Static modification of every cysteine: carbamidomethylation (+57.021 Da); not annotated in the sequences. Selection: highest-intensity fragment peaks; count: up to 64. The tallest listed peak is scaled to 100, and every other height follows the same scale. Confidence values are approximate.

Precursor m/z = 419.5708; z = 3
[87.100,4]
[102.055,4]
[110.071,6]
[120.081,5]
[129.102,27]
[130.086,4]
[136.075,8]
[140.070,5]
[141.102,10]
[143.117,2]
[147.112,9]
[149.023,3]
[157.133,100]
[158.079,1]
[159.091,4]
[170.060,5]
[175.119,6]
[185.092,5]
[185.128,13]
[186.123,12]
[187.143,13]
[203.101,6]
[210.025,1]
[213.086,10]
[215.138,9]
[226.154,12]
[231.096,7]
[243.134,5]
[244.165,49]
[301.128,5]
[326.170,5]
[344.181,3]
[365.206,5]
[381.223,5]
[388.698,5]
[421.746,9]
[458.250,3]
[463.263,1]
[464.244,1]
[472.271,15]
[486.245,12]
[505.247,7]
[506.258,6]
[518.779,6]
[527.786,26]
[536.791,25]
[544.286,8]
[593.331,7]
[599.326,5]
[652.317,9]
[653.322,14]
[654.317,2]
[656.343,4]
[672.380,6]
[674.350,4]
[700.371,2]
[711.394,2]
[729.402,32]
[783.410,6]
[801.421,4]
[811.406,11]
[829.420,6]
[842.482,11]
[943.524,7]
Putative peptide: AIETIGKYHPK, very high
Theoretical neutral mass: 1255.6925 Da; Precursor mass error: -1.5 ppm; Matched intensity: 76%; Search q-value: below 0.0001; Species: Amycolatopsis mediterranei; Measured neutral mass: 1255.691 Da; Order not fixed by the main ion series: none
Explained peaks:
[87.100,4] = unknown
[102.055,4] = imm(E)
[110.071,6] = imm(H)
[120.081,5] = unknown
[129.102,27] = y1-H2O
[130.086,4] = y1-NH3
[136.075,8] = imm(Y)
[140.070,5] = unknown
[141.102,10] = unknown
[143.117,2] = unknown
[147.112,9] = y1
[149.023,3] = unknown
[157.133,100] = a2
[158.079,1] = unknown
[159.091,4] = unknown
[170.060,5] = unknown
[175.119,6] = unknown
[185.092,5] = unknown
[185.128,13] = b2
[186.123,12] = int. GK
[187.143,13] = int. TI-CO
[203.101,6] = int. ET-CO
[210.025,1] = unknown
[213.086,10] = int. ET-H2O
[215.138,9] = int. TI
[226.154,12] = y2-H2O
[231.096,7] = int. ET
[243.134,5] = int. IE
[244.165,49] = y2
[301.128,5] = int. YH
[326.170,5] = int. IET-H2O
[344.181,3] = int. IET
[365.206,5] = y6++
[381.223,5] = y3
[388.698,5] = unknown
[421.746,9] = y7++
[458.250,3] = unknown
[463.263,1] = y8-H2O++
[464.244,1] = unknown
[472.271,15] = y8++
[486.245,12] = int. GKYH
[505.247,7] = unknown
[506.258,6] = unknown
[518.779,6] = unknown
[527.786,26] = y9-H2O++
[536.791,25] = y9++
[544.286,8] = y4
[593.331,7] = y10++
[599.326,5] = unknown
[652.317,9] = unknown
[653.322,14] = unknown
[654.317,2] = unknown
[656.343,4] = unknown
[672.380,6] = y5
[674.350,4] = unknown
[700.371,2] = unknown
[711.394,2] = unknown
[729.402,32] = y6
[783.410,6] = unknown
[801.421,4] = unknown
[811.406,11] = unknown
[829.420,6] = unknown
[842.482,11] = y7
[943.524,7] = y8

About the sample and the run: Organism: Amycolatopsis mediterranei S699. The digest was prepared with trypsin. Data acquired on Q Exactive.